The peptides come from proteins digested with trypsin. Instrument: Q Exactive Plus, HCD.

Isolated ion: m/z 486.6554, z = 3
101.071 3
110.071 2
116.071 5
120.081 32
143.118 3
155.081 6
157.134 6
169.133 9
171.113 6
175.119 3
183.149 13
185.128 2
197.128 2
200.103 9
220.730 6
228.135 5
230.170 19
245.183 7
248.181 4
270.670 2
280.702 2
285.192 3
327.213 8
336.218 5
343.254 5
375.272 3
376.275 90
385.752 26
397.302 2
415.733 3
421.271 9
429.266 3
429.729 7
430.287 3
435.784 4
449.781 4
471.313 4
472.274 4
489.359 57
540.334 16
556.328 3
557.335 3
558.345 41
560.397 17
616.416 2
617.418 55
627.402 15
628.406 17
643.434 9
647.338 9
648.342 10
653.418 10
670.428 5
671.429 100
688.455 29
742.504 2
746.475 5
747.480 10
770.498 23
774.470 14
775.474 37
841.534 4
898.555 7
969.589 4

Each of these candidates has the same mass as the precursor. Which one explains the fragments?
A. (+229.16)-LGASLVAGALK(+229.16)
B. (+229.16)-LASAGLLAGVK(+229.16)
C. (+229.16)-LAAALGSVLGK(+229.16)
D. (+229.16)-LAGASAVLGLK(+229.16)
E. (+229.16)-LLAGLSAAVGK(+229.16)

Candidate A. Matching b and y ions: 15 for A, 3 for B, 3 for C, 7 for D and 3 for E.

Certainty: firm
Assigned peaks: b5 at 671.429, y1 at 376.275, y2 at 489.359, y4 at 617.418, b4 at 558.345, y5 at 688.455, y6-NH3^2+ at 385.752, b6 at 770.498, tag ion at 230.170, y3 at 560.397, b4-H2O at 540.334, b5-H2O at 653.418, int AGA at 200.103, a5 at 643.434, y2^2+ at 245.183, b8 at 898.555, int AL-CO at 157.134, int VA at 171.113, y5-NH3^2+ at 336.218, b1 at 343.254, int VAG at 228.135, b3 at 471.313, b9 at 969.589, b7 at 841.534, int VA-CO at 143.118, int AL at 185.128, y3^2+ at 280.702, a6 at 742.504